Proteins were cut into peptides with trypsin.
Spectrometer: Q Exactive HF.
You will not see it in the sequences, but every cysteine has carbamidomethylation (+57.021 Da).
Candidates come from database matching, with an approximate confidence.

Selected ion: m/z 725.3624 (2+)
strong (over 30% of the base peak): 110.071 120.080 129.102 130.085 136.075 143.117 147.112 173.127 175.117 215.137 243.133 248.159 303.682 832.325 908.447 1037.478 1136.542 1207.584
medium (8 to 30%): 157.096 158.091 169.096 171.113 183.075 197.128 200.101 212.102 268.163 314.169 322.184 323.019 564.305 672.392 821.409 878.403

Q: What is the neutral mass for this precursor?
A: Using (m/z − 1.00728) × 2, the mass is 1448.710 Da.

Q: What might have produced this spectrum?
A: ELAVQ(+0.98)SQEELFR
Conf.: 0.98

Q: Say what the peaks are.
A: imm(F) 120.080 | int(AV-28) 143.117 | y1-17 158.091 | int(AV) 171.113 | y1 175.117 | a2 215.137 | b2 243.133 | b3 314.169 | y2 322.184 | y4 564.305 | y6 821.409 | y7 908.447 | y8 1037.478 | y9 1136.542 | y10 1207.584

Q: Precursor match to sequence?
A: We calculate m/z 725.3646, so the error is -3.1 ppm.

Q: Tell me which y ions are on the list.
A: y1, y2, y4, y6, y7, y8, y9 and y10.